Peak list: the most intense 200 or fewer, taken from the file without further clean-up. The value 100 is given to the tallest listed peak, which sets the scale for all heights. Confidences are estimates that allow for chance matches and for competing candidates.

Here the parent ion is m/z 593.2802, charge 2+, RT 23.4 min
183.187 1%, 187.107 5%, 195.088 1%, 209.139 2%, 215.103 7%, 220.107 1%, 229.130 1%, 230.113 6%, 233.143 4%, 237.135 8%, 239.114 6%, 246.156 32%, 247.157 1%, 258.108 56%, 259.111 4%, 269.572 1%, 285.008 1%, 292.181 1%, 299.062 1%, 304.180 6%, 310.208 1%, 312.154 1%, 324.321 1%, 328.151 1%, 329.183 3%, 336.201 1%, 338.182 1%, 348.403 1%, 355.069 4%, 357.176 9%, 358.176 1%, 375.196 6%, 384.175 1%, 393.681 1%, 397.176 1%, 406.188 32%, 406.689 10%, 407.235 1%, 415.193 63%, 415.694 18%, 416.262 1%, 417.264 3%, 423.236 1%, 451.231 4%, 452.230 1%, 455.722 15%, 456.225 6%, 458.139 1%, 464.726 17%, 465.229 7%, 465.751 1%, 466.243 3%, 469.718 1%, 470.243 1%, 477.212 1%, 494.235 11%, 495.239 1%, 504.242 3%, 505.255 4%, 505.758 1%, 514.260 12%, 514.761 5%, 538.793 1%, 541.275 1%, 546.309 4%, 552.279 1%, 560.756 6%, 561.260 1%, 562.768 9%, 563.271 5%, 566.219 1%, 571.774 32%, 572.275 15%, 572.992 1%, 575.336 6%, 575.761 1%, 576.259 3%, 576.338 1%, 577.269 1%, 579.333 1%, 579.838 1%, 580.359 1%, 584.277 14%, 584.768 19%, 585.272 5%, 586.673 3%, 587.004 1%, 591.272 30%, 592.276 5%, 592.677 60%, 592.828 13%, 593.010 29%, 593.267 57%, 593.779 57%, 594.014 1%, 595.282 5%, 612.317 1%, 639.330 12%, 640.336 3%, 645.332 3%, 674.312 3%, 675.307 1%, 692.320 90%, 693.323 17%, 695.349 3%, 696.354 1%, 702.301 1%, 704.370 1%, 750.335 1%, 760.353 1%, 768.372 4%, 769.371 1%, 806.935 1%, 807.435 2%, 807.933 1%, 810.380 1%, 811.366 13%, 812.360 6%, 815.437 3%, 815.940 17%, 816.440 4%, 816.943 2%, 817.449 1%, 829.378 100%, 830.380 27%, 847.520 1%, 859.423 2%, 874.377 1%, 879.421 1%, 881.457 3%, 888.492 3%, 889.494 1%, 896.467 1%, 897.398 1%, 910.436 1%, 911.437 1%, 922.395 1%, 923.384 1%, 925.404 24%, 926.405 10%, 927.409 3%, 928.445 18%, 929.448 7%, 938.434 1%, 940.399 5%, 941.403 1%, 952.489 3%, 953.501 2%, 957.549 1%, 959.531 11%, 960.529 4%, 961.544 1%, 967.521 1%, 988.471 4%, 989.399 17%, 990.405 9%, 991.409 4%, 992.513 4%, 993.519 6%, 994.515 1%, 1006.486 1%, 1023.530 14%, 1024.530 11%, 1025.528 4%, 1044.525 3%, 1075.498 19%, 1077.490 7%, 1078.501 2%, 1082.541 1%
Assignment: [Carbamyl]-DVVHTSEEAR
Probability correct: 99%
Runners-up: none
Modified residues: carbamylation on the N-terminus; Elemental formula: C47H76N16O20; Mass error: +3.1 ppm; Intensity explained: 49%; Source protein: Exportin-T (XPOT, O43592); Protein's organism: Homo sapiens; Neutral mass: 1184.546 Da; Order taken from the database: A9-R10
Interpreted peaks: 829.378 = y7+; 692.320 = y6+; 415.193 = y7++; 258.108 = b2+; 246.156 = y2+; 591.272 = y5+; 830.380 = y7+ isotope; 584.768 = precursor-NH3++; 415.694 = y7++ isotope; 928.445 = y8+; 693.323 = y6+ isotope; 464.726 = y8++; 455.722 = y8-H2O++; 584.277 = precursor-H2O++; 514.260 = y9++; 494.235 = b4+; 357.176 = b3+; 237.135 = int. VH; 929.448 = y8+ isotope; 465.229 = y8++ isotope; 456.225 = y8-H2O++ isotope; 239.114 = int. HT; 375.196 = y3+; 230.113 = a2+; 595.282 = b5+; 585.272 = precursor-NH3++ isotope; 592.276 = y5+ isotope; 940.399 = b8+; 514.761 = y9++ isotope; 259.111 = b2+ isotope; 505.255 = y9-H2O++; 504.242 = y4+; 674.312 = y6-H2O+; 329.183 = a3+; 466.243 = a4+; 209.139 = int. VH-CO; 247.157 = y2+ isotope; 910.436 = y8-H2O+; 941.403 = b8+ isotope; 358.176 = b3+ isotope; 911.437 = y8-H2O+ isotope; 505.758 = y9-H2O++ isotope; 922.395 = b8-H2O+; 495.239 = b4+ isotope; 336.201 = int. VVH; 229.130 = y2-NH3+; 397.176 = b7-H2O++; 338.182 = int. VHT

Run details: Sampled organism(s): Homo sapiens. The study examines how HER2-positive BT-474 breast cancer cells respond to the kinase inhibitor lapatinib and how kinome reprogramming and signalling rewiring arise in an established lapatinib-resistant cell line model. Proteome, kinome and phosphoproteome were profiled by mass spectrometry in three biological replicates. Recorded for this sample: strain: BT-474; material: cultured breast cancer cells; extract: full proteome, hydrophilic strong anion exchange fractionation; fraction: 13. The proteins were cleaved with trypsin. The experiment used HCD for fragmentation.